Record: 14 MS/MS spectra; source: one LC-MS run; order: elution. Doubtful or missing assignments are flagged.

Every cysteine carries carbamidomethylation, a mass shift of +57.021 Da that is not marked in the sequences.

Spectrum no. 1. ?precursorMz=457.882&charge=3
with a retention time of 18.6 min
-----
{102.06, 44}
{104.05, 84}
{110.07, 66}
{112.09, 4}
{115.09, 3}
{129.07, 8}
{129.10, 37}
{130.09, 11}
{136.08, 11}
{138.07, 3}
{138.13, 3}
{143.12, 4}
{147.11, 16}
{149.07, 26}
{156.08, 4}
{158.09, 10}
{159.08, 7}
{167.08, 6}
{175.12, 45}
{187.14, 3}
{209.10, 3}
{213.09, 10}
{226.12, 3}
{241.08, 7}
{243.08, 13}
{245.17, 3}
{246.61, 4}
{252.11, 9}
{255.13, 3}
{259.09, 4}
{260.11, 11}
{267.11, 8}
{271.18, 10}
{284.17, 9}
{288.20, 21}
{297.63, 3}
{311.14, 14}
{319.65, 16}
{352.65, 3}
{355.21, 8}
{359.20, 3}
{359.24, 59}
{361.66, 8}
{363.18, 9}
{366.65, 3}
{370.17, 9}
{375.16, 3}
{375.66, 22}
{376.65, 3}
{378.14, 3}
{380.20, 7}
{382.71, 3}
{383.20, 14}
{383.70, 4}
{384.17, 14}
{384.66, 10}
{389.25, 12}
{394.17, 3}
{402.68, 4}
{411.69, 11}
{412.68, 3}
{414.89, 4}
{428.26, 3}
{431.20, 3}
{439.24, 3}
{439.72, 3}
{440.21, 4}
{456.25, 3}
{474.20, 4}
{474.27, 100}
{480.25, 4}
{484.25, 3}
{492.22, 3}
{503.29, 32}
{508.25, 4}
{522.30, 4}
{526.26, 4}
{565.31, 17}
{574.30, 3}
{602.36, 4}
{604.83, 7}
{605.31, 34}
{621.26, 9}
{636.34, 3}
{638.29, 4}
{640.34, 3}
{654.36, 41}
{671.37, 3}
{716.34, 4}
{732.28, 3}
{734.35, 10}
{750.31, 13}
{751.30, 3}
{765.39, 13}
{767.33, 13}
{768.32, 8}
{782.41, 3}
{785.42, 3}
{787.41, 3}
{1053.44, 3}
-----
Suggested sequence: KNHEEEMN[+0.9840]ALR
Estimated confidence: 99%
Fragment assignments: 102.06 is immonium E | 104.05 is immonium M | 110.07 is immonium H | 112.09 is immonium R-NH3 | 158.09 is y1-NH3 | 175.12 is y1 | 226.12 is b2-NH3 | 241.08 is EE-H2O internal | 246.61 is b4-NH3++ | 252.11 is NH internal | 255.13 is b4++ | 259.09 is EE internal | 267.11 is HE internal | 271.18 is y2-NH3 | 288.20 is y2 | 311.14 is b5-NH3++ | 319.65 is b5++ | 359.24 is y3 | 363.18 is b3-NH3 | 375.16 is b6-H2O++ | 375.66 is b6-NH3++ | 380.20 is b3 | 384.17 is b6++ | 456.25 is y4-H2O | 474.27 is y4 | 492.22 is b4-NH3 | 605.31 is y5 | 621.26 is b5-NH3 | 638.29 is b5 | 716.34 is y6-H2O | 734.35 is y6 | 750.31 is b6-NH3 | 767.33 is b6

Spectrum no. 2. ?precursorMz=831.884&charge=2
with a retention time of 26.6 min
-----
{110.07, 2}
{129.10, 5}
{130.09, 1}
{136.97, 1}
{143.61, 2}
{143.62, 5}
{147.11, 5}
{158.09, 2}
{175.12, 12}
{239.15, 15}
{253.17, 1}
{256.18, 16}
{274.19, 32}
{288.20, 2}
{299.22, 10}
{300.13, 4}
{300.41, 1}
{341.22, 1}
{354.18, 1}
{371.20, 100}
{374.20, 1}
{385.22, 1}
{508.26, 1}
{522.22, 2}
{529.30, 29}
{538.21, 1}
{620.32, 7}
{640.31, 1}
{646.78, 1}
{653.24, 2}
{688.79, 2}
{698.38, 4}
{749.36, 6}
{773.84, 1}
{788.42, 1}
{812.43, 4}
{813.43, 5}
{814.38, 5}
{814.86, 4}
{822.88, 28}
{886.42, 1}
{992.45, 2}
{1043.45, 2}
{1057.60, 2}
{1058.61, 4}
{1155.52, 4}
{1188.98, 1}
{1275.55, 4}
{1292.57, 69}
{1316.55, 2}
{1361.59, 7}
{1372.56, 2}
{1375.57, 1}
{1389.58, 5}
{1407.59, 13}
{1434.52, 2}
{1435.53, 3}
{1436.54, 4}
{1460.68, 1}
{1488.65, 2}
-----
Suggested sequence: VRN[+0.9840]HYNEEMSNLR
Estimated confidence: 99%
Protein match: Desmoplakin (DSP, P15924) | Residues: 1195-1207
Fragment assignments: 110.07 is immonium H | 158.09 is y1-NH3 | 175.12 is y1 | 239.15 is b2-NH3 | 256.18 is b2 | 288.20 is y2 | 354.18 is b3-NH3 | 371.20 is b3 | 385.22 is y3-NH3 | 508.26 is b4 | 522.22 is b8++ | 620.32 is y5 | 646.78 is y10++ | 749.36 is y6 | 773.84 is y12-NH3++ | 822.88 is precursor-H2O++ | 992.45 is y8 | 1043.45 is b8 | 1155.52 is y9 | 1275.55 is y10-NH3 | 1292.57 is y10 | 1375.57 is b11 | 1389.58 is y11-H2O | 1407.59 is y11 | 1488.65 is b12

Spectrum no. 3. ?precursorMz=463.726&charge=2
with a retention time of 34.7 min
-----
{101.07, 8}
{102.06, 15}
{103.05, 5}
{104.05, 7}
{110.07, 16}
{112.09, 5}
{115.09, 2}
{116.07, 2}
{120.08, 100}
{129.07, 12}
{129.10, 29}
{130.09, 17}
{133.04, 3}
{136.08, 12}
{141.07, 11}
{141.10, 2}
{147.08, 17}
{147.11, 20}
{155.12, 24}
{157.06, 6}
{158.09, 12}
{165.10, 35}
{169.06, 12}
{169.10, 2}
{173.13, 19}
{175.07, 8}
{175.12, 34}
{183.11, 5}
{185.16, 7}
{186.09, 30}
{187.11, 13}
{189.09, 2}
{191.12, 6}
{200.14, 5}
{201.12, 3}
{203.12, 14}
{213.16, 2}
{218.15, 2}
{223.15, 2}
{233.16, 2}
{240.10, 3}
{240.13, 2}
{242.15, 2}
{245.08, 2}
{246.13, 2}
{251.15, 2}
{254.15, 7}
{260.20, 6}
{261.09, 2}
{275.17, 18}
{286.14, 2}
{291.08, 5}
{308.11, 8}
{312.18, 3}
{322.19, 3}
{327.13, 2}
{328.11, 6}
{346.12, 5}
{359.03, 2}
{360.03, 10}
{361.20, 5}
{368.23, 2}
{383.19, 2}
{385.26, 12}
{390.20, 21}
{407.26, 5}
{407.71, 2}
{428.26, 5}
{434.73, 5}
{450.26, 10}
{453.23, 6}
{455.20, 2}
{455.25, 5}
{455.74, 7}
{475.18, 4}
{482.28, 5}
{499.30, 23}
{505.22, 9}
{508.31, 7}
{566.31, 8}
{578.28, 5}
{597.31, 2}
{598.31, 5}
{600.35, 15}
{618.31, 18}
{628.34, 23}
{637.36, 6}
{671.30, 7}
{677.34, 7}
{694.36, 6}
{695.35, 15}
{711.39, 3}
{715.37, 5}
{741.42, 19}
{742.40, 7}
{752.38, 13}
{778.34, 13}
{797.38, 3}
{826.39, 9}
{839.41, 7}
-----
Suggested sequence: SSDETFLK
Estimated confidence: 98%
Protein match: Transmembrane glycoprotein NMB (GPNMB, Q14956) | Residues: 250-257
Fragment assignments: 102.06 is immonium E | 120.08 is immonium F | 129.10 is y1-H2O | 130.09 is y1-NH3 | 147.08 is a2 | 147.11 is y1 | 157.06 is b2-H2O | 175.07 is b2 | 260.20 is y2 | 328.11 is DET-H2O internal | 346.12 is DET internal | 407.26 is y3 | 508.31 is y4 | 637.36 is y5 | 752.38 is y6 | 839.41 is y7

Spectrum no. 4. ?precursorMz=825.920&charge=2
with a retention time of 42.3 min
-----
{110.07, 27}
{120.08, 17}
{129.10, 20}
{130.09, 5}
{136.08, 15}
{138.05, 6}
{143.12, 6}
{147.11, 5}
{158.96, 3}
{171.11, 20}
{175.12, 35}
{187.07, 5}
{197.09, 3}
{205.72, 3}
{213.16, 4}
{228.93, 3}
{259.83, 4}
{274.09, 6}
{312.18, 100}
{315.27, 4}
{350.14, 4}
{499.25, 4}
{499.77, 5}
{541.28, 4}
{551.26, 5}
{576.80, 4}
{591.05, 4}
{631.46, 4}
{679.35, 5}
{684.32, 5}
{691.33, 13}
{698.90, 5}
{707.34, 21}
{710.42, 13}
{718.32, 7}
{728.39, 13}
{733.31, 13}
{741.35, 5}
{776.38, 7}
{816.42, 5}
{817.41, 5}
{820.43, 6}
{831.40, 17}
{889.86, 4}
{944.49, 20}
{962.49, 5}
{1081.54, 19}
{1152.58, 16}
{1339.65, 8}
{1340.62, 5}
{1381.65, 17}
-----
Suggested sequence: VAVNDAHLLQYN[+0.9840]HR
Estimated confidence: 99%
Protein match: Galectin-3 (LGALS3, P17931) | Residues: 211-224
Fragment assignments: 110.07 is immonium H | 136.08 is immonium Y | 143.12 is a2 | 171.11 is b2 | 175.12 is y1 | 187.07 is DA internal | 312.18 is y2 | 499.25 is b5 | 541.28 is y8++ | 576.80 is y9++ | 679.35 is a7 | 691.33 is y11++ | 707.34 is b7 | 718.32 is y5 | 776.38 is y13++ | 817.41 is precursor-NH3++ | 820.43 is b8 | 831.40 is y6 | 944.49 is y7 | 1081.54 is y8 | 1152.58 is y9 | 1339.65 is b12 | 1381.65 is y11

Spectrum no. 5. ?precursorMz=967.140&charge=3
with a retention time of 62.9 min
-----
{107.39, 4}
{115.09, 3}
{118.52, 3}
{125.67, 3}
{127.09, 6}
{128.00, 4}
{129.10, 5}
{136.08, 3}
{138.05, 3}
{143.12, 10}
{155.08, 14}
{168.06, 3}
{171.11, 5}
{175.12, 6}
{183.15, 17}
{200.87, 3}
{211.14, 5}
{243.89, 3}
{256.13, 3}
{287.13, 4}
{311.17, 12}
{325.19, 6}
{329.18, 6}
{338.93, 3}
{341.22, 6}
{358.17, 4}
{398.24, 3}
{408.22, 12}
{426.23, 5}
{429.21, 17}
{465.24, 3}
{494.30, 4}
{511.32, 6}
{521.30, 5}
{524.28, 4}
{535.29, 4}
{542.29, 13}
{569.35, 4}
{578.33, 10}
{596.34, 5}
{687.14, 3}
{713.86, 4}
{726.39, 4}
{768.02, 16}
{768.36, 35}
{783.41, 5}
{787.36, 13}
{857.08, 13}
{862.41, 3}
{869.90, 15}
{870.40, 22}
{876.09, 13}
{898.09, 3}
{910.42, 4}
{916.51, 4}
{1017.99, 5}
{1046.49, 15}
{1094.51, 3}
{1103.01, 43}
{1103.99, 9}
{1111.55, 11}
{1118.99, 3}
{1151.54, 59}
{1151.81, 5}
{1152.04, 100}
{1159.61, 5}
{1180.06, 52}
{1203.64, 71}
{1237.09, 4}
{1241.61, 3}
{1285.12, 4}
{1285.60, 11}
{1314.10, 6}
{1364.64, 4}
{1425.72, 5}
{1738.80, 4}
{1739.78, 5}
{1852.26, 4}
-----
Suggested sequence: KAELMGISTDIFPVDNSDTSSSVDGRR picked at isotope +2
Estimated confidence: 50%
Runners-up: other, probability 50%
Fragment assignments: 175.12 is y1 | 311.17 is b3-H2O | 329.18 is b3 | 726.39 is b7-NH3 | 787.36 is y15-H2O++ | 857.08 is y24+++ | 869.90 is y16++ | 870.40 is y16++ M+1 | 1017.99 is b19++ | 1159.61 is b11 | 1285.12 is y24++ | 1738.80 is y16

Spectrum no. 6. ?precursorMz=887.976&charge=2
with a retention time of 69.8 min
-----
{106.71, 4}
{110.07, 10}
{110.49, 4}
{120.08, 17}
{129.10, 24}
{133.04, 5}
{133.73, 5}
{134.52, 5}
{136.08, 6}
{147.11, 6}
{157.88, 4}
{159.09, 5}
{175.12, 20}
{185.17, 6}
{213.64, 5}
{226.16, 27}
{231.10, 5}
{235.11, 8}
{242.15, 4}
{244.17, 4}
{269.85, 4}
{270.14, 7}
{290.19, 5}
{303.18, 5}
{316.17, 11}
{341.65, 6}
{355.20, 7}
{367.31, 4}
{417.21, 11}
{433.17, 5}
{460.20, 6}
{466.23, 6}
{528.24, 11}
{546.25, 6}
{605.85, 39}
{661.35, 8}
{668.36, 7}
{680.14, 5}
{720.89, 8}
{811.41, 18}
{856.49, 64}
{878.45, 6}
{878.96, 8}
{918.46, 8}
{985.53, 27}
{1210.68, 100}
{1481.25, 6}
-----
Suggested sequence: FSVTEPKEPGESVVIR picked at isotope +1
Estimated confidence: 90%
Protein match: FRAS1-related extracellular matrix protein 2 (FREM2, Q5SZK8) | Residues: 2258-2273
Fragment assignments: 120.08 is immonium F | 175.12 is y1 | 226.16 is PK internal | 231.10 is TE internal | 235.11 is b2 | 316.17 is b3-H2O | 355.20 is EPK internal | 417.21 is b4-H2O | 546.25 is b5-H2O | 605.85 is y11++ | 720.89 is y13++ | 856.49 is y8 | 878.96 is precursor-NH3++ | 918.46 is b8 | 985.53 is y9 | 1210.68 is y11

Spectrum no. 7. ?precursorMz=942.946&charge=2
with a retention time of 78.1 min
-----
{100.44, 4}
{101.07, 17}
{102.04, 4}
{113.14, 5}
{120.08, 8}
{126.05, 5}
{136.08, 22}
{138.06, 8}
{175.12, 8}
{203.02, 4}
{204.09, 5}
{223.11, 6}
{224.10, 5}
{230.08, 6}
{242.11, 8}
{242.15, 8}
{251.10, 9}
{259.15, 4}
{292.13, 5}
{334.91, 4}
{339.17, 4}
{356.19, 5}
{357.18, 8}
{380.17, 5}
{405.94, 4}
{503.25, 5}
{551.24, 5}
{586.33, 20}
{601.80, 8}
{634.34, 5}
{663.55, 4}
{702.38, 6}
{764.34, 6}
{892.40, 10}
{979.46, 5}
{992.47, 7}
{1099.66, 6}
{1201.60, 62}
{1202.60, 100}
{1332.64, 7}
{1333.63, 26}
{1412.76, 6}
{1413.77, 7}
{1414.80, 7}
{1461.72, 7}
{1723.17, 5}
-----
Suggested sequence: ATSYQMPLVQCASSSPR picked at isotope +2
Estimated confidence: 90%
Protein match: Protein APCDD1 (APCDD1, Q8J025) | Residues: 456-472
Fragment assignments: 101.07 is immonium Q | 136.08 is immonium Y | 175.12 is y1 | 242.11 is b3-H2O | 551.24 is b5 | 764.34 is y7 | 892.40 is y8 | 1201.60 is y11 | 1202.60 is y11 M+1 | 1332.64 is y12

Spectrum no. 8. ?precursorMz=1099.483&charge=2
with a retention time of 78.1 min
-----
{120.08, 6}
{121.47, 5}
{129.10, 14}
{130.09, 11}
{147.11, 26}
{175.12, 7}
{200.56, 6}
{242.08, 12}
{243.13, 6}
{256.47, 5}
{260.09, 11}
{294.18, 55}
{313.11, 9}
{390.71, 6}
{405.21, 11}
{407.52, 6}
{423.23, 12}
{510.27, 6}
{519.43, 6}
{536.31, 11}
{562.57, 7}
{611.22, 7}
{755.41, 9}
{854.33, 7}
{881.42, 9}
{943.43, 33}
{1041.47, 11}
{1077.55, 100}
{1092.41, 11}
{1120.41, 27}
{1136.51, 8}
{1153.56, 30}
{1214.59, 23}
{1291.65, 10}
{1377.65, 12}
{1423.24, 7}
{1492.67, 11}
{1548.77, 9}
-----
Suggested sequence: DGSATSGEDYHPVSEEIEFK picked at isotope +1
Estimated confidence: 99%
Protein match: FRAS1-related extracellular matrix protein 2 (FREM2, Q5SZK8) | Residues: 2294-2313
Fragment assignments: 120.08 is immonium F | 129.10 is y1-H2O | 130.09 is y1-NH3 | 147.11 is y1 | 242.08 is b3-H2O | 243.13 is EI internal | 260.09 is b3 | 294.18 is y2 | 313.11 is b4-H2O | 405.21 is y3-H2O | 423.23 is y3 | 536.31 is y4 | 881.42 is y7 | 1041.47 is y19++ | 1077.55 is y9 | 1120.41 is b11 | 1214.59 is y10 | 1377.65 is y11

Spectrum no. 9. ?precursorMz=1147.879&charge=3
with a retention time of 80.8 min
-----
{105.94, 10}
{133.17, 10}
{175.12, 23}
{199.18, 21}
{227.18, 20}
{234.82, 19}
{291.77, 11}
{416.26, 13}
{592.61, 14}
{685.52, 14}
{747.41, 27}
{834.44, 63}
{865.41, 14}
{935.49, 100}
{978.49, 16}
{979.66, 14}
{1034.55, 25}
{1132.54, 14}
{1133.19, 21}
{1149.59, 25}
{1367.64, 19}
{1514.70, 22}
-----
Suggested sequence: LLEGEDAHLSSSQFSSGSQSSRDVTSSSRQ[+0.9840]IR picked at isotope +2
Estimated confidence: 45%
Runners-up: LLEGEDAHLSSSQFSSGSQ[+0.9840]SSRDVTSSSRQIR picked at isotope +2, probability 20%; LLEGEDAHLSSSQFSSGSQSSRDVTSSSRQIR picked at isotope +3, probability 15%; LLEGEDAHLSSSQ[+0.9840]FSSGSQSSRDVTSSSRQIR picked at isotope +2, probability 5%
A deamidated peptide is hard to tell from a heavier isotope of the unmodified one.
Protein match: Keratin, type I cytoskeletal 14 (KRT14, P02533) | Residues: 418-449
Fragment assignments for the first candidate: 175.12 is y1 | 199.18 is a2 | 227.18 is b2 | 747.41 is y6 | 834.44 is y7 | 865.41 is b8 | 935.49 is y8 | 978.49 is b9 | 1034.55 is y9 | 1132.54 is y10-NH3 | 1149.59 is y10 | 1367.64 is b13 | 1514.70 is b14

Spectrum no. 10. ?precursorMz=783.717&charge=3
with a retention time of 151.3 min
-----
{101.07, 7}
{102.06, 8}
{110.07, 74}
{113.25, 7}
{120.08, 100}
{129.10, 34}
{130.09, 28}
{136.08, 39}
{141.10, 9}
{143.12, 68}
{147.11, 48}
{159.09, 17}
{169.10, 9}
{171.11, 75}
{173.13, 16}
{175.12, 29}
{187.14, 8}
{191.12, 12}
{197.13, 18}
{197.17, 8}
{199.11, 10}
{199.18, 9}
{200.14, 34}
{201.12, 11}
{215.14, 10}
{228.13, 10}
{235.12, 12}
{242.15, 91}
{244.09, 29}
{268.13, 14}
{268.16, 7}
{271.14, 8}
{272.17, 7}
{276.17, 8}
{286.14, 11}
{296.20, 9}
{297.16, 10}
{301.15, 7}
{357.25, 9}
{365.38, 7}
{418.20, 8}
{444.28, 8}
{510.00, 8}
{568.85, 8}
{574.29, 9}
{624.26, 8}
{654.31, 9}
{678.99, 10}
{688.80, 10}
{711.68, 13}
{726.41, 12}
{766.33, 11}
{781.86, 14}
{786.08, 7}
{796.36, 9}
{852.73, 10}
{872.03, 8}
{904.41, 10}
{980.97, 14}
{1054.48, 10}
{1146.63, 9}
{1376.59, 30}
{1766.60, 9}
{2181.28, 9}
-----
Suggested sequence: GIAFPTSISVN[+0.9840]NCVCHFSPLK
Estimated confidence: 45%
Runners-up: GIAFPTSISVNN[+0.9840]CVCHFSPLK, probability 40%; other, probability 15%
The fragments leave the site open.
Protein match: Proliferation-associated protein 2G4 (PA2G4, Q9UQ80) | Residues: 73-93
Fragment assignments for the first candidate: 110.07 is immonium H | 120.08 is immonium F | 129.10 is y1-H2O | 130.09 is y1-NH3 | 143.12 is a2 | 147.11 is y1 | 171.11 is b2 | 173.13 is SI-CO internal | 199.11 is PT internal | 201.12 is SI internal | 242.15 is b3 | 268.13 is PTS-H2O internal | 286.14 is PTS internal | 357.25 is y3 | 444.28 is y4 | 688.80 is y11++ | 781.86 is y13++ | 980.97 is y17++ | 1054.48 is y18++ | 1376.59 is y11

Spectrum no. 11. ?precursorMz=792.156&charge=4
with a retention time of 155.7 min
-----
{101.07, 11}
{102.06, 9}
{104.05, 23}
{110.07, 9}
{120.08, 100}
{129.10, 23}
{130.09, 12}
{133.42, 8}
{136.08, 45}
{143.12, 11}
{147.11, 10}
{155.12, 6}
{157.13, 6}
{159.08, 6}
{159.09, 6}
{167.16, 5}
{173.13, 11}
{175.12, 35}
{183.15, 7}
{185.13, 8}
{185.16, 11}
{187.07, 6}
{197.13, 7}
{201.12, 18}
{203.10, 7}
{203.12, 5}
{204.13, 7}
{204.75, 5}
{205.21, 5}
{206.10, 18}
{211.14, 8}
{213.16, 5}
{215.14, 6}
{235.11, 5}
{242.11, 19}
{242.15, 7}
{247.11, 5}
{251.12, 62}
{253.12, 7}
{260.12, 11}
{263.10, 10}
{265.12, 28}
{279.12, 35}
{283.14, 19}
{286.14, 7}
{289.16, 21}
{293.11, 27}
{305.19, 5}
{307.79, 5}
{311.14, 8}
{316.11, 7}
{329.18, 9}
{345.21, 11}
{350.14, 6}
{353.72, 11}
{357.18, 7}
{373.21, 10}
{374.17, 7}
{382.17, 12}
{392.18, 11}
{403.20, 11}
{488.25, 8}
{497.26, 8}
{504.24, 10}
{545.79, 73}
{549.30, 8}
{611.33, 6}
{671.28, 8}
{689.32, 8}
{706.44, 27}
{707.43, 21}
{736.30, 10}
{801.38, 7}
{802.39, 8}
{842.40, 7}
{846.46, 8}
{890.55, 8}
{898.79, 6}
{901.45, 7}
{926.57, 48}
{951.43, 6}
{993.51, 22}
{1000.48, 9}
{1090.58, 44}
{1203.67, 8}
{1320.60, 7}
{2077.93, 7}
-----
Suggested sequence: EYVIAVDKPITLSCEADGLPPPDITWHK picked at isotope +1
Estimated confidence: 60%
Runners-up: other, probability 40%
Fragment assignments: 102.06 is a1 | 110.07 is immonium H | 129.10 is y1-H2O | 130.09 is y1-NH3 | 136.08 is immonium Y | 147.11 is y1 | 159.09 is immonium W | 265.12 is a2 | 286.14 is AVD internal | 293.11 is b2 | 316.11 is EAD internal | 357.18 is ADGL internal | 374.17 is b3-H2O | 392.18 is b3 | 488.25 is y8-H2O++ | 497.26 is y8++ | 545.79 is y9++ | 901.45 is b8-NH3 | 993.51 is y8 | 1090.58 is y9 | 1203.67 is y10

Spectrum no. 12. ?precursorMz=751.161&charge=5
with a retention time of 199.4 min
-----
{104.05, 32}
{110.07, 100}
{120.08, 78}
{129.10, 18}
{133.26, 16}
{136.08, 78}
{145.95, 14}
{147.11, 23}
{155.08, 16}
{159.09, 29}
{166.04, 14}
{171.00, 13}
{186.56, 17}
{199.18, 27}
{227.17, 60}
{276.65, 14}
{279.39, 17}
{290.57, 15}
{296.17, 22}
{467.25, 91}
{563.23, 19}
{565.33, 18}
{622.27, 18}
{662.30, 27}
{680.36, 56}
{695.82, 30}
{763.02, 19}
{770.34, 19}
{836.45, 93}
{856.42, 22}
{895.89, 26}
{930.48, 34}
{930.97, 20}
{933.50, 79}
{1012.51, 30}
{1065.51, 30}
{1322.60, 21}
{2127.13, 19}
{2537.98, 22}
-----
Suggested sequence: YFHDVPFEAHFASELPDFHVVSNMPGVDGFTLK picked at isotope +2
Estimated confidence: 85%
Runners-up: YFHDVPFEAHFASELPDFHVVSN[+0.9840]MPGVDGFTLK picked at isotope +1, probability 5%
A deamidated peptide is hard to tell from a heavier isotope of the unmodified one.
Protein match: Extracellular matrix organizing protein FRAS1 (FRAS1, Q86XX4) | Residues: 3773-3805
Fragment assignments for the first candidate: 104.05 is immonium M | 110.07 is immonium H | 120.08 is immonium F | 129.10 is y1-H2O | 136.08 is immonium Y | 147.11 is y1 | 155.08 is PG internal | 467.25 is y9++ | 563.23 is b4 | 565.33 is y5 | 622.27 is b10++ | 662.30 is b5 | 680.36 is y6 | 695.82 is b11++ | 763.02 is b19+++ | 836.45 is y8 | 933.50 is y9

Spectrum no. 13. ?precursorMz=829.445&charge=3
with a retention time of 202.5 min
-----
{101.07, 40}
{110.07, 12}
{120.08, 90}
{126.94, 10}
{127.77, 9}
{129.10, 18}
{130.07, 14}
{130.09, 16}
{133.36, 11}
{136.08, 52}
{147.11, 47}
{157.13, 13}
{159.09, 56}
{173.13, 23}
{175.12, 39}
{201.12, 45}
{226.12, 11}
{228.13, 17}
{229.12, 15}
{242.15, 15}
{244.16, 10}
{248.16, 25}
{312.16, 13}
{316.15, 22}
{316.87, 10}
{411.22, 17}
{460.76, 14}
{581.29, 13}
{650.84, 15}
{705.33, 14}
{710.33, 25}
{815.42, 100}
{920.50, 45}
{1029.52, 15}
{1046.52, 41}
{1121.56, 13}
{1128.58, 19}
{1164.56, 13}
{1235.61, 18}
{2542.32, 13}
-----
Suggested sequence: TVDLTVQVPPSIADEPTDFLVTK picked at isotope +1
Estimated confidence: 90%
Protein match: Hemicentin-1 (HMCN1, Q96RW7) | Residues: 3888-3910
Fragment assignments: 101.07 is immonium Q | 120.08 is immonium F | 129.10 is y1-H2O | 130.09 is y1-NH3 | 147.11 is y1 | 173.13 is a2 | 201.12 is b2 | 228.13 is VQ internal | 229.12 is DL internal | 248.16 is y2 | 316.15 is b3 | 411.22 is b4-H2O | 460.76 is y8++ | 581.29 is PPSIAD internal | 815.42 is y15++ | 920.50 is y8 | 1164.56 is y10 | 1235.61 is y11

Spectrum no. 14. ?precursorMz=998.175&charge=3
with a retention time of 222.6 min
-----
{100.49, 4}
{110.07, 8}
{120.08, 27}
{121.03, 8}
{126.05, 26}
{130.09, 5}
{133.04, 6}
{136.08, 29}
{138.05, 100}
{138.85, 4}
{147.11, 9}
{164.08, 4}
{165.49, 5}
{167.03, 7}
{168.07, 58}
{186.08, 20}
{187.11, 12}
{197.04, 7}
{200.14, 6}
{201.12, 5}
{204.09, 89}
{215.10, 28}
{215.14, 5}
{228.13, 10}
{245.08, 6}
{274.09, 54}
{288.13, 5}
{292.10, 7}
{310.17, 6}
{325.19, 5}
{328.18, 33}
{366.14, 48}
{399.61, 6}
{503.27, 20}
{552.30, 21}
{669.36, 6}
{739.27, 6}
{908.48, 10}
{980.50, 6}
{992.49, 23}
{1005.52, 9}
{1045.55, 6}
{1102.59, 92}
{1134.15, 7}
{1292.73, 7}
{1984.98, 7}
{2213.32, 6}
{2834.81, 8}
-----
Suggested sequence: DVIINNPISLYCETNAAPPPTLTWYK picked at isotope +2
Estimated confidence: 85%
Runners-up: other, probability 15%
Protein match: Hemicentin-1 (HMCN1, Q96RW7) | Residues: 2788-2813
Fragment assignments: 130.09 is y1-NH3 | 133.04 is immonium C(cam) | 136.08 is immonium Y | 147.11 is y1 | 187.11 is a2 | 215.10 is b2 | 310.17 is y2 | 325.19 is NPI internal | 328.18 is b3 | 503.27 is y8++ | 669.36 is b6 | 908.48 is y7 | 1005.52 is y8 | 1102.59 is y9

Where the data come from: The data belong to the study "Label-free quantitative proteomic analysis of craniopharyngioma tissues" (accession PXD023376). The sample material stems from Homo sapiens. Label-free proteomic comparison of the two craniopharyngioma subtypes, adamantinomatous (ACP) and papillary (PCP), using frozen tumor tissue. Six ACP and six PCP tumors were each analysed by single-run LC-MS/MS to find subtype-associated protein changes. Recorded for this sample: material: tumor tissue; clinical group: adamantinomatous craniopharyngioma. The proteins were cleaved with trypsin. Fragmentation by HCD; spectra measured on Q Exactive Plus.